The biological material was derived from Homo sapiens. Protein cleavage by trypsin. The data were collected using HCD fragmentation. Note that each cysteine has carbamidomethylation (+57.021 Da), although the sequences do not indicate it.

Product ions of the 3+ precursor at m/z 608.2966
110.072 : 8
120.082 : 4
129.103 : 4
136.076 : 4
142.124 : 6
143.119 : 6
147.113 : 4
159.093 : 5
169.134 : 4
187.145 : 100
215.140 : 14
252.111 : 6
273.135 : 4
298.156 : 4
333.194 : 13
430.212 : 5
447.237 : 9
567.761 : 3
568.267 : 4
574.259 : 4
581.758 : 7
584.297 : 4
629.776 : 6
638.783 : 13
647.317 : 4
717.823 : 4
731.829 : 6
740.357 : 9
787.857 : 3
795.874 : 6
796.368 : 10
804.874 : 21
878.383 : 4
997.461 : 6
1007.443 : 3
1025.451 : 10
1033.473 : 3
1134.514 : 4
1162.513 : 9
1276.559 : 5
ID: TIEWYRENFHNWK
Confidence in the match: confident
Monoisotopic mass: 1821.8587 Da
Backbone bonds with an ion: 7 of 12
Protein match: dTDP-D-glucose 4,6-dehydratase (TGDS, O95455)
Residues: 327-339
Organism: Homo sapiens
Measured neutral mass: 1821.868 Da
Fragment matches:
imm(H) 110.07
imm(F) 120.08
y1-H2O 129.10
imm(Y) 136.08
y1 147.11
imm(W) 159.09
a2 187.15
b2 215.14
internal HN 252.11
y2 333.19
y3-NH3 430.21
y3 447.24
y4 584.30
y9^2 647.32
y10^2 740.36
y11-H2O^2 795.87
y11-NH3^2 796.37
y11^2 804.87